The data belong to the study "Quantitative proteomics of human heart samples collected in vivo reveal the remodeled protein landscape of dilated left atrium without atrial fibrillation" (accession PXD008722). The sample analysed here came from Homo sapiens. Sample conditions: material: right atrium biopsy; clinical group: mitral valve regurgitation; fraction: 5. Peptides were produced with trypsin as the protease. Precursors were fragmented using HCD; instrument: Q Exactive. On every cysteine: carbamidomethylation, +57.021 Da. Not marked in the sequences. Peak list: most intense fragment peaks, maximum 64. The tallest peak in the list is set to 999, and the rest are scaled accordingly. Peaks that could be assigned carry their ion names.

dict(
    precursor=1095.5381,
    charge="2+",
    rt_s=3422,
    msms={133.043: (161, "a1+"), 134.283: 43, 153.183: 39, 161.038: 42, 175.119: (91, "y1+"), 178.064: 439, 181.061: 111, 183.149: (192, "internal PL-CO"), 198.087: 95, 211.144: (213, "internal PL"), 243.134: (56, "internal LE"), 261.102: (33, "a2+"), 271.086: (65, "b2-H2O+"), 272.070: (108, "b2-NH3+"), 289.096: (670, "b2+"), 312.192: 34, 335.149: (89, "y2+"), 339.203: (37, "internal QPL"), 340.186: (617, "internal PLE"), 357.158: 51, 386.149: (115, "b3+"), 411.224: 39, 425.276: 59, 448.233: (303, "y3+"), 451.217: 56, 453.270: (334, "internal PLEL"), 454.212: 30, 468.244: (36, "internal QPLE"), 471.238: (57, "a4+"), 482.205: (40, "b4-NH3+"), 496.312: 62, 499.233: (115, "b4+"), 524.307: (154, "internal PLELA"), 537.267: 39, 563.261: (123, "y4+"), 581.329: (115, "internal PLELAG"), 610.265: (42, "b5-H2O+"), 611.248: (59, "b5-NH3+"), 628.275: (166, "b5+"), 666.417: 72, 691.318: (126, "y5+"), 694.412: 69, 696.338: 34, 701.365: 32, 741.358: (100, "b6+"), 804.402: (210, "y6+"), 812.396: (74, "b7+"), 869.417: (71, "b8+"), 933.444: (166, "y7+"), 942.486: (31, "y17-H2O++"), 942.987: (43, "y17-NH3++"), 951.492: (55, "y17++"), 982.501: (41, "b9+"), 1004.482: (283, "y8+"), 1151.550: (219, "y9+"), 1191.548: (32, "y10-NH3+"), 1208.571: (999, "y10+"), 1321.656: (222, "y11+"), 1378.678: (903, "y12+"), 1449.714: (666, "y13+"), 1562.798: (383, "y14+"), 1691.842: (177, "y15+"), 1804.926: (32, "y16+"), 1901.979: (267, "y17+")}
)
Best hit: CQPLELAGLGFAELQDLCR (confident, 99%)
Mods: only the fixed ones | Chemical formula: C94H152N26O30S2 | Calculated mass: 2189.0609 Da | Bond coverage: 17 of 18 | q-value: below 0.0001 | Protein's organism: Homo sapiens | Residues the ladder does not order: C1-Q2